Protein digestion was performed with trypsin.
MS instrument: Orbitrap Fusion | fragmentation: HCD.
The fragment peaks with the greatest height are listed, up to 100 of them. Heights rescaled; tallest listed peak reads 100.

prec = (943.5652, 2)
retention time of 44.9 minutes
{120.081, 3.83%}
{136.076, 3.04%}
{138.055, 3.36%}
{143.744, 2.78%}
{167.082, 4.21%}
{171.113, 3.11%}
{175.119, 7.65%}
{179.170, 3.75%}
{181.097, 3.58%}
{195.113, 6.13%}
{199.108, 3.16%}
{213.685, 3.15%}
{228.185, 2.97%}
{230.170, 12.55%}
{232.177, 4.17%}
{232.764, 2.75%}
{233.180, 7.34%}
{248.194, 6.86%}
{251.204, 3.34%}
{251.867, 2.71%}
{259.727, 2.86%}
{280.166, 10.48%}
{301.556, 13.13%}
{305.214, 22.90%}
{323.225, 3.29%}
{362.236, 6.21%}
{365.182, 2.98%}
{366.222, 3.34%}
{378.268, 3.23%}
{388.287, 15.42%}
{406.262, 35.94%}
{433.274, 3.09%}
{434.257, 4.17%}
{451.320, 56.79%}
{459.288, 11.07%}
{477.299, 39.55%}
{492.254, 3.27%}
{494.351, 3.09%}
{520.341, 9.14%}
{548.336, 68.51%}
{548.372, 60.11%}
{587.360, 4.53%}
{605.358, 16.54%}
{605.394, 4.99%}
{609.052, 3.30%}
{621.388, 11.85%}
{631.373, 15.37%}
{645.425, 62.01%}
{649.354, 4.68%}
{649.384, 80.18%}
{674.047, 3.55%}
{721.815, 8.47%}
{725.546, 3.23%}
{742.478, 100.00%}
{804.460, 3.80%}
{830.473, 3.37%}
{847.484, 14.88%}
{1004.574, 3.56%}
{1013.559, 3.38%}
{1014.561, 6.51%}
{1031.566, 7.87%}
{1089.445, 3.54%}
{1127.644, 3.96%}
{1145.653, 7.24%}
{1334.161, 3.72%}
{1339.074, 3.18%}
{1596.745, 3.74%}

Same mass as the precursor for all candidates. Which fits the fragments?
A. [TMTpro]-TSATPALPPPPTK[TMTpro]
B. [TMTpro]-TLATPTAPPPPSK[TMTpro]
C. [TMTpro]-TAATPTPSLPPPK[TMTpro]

Answer: C
b and y ions with a match: 2 for A, 2 for B and 10 for C.

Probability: 99%
Peak assignments: 451.32 = y1, 548.37 = y2, 645.43 = y3, 742.48 = y4, 406.26 = b1, 477.30 = b2, 548.34 = b3, 649.38 = b4, 847.48 = b6, 1031.57 = b8, 459.29 = b2-18, 631.37 = b4-18, 1013.56 = b8-18, 378.27 = a1, 520.34 = a3, 621.39 = a4, 171.11 = internal-TP-28, 181.10 = internal-TP-18, 195.11 = internal-PP, 199.11 = internal-TP, 305.21 = tag ion